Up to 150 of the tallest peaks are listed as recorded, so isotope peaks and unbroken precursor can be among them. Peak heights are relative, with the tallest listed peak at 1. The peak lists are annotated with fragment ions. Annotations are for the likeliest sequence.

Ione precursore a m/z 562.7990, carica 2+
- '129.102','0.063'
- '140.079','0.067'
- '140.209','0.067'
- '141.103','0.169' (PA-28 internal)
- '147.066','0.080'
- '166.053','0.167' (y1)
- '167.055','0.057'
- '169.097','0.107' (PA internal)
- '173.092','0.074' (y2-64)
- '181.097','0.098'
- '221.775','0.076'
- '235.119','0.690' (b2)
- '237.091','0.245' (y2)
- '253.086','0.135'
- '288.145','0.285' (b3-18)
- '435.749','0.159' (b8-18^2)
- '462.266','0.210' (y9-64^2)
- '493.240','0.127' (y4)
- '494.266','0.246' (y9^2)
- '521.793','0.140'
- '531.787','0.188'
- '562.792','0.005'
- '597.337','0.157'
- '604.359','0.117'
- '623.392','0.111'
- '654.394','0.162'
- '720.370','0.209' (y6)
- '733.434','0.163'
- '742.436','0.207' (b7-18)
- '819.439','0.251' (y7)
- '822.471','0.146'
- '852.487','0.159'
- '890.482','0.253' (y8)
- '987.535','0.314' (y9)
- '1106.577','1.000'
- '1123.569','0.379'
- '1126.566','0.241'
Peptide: HPAVNLKQAM[+15.9949], probability 0.99
Mods: oxidation on M10
Precursor mass error: +2.3 ppm
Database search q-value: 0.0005
From protein: WD repeat-containing protein 7 (WDR7, Q9Y4E6)
Location: 623-632
Protein's organism: Homo sapiens
Precursor neutral mass: 1123.583 Da
Residues the ladder does not order: N5-L6, K7-Q8

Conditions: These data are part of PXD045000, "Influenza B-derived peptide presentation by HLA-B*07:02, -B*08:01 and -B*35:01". The specimen is from Homo sapiens. Recorded for this sample: strain: C1R.B*35:01; material: B-lymphoblastoid cells; genotype: transfected with HLA-B*35:01; treatment: uninfected; extract: HLA class I peptides immunopurified with W6/32 antibody; fraction: pool 4. No protease digestion was performed before the peptides were measured. Tandem mass spectra were obtained on Q Exactive.